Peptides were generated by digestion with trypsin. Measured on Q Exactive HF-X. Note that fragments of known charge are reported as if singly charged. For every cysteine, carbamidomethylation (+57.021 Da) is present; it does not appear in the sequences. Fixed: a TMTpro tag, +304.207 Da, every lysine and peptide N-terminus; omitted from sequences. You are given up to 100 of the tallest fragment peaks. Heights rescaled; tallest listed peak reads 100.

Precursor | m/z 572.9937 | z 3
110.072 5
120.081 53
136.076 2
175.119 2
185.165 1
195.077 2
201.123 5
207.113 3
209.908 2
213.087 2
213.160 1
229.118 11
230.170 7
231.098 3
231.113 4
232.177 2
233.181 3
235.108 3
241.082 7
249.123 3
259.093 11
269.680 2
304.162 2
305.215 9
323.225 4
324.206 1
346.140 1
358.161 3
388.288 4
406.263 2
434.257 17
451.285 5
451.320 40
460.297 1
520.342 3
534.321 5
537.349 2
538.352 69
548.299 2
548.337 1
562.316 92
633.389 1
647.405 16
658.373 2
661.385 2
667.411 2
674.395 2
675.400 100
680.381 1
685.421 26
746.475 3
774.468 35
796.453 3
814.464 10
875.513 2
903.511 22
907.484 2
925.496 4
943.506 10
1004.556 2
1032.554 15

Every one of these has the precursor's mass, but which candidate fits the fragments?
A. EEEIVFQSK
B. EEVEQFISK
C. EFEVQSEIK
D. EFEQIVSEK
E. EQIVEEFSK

E; EQIVEEFSK.

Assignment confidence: very strong, 99%
Fragment ions:
  120.081 imm(F)
  185.165 int(IV-CO)
  201.123 int(VE-CO)
  207.113 int(FS-CO)
  213.160 int(IV)
  229.118 int(VE)
  231.098 int(EE-CO)
  235.108 int(FS)
  241.082 int(EE-H2O)
  259.093 int(EE)
  269.680 y2++
  305.215 tag ion
  358.161 int(VEE)
  406.263 a1
  434.257 b1
  451.320 y1
  520.342 y2-H2O
  534.321 a2
  538.352 y2
  562.316 b2
  647.405 a3
  658.373 b3-NH3
  667.411 y3-H2O
  675.400 b3
  685.421 y3
  746.475 a4
  774.468 b4
  796.453 y4-H2O
  814.464 y4
  875.513 a5
  903.511 b5
  925.496 y5-H2O
  943.506 y5
  1004.556 a6
  1032.554 b6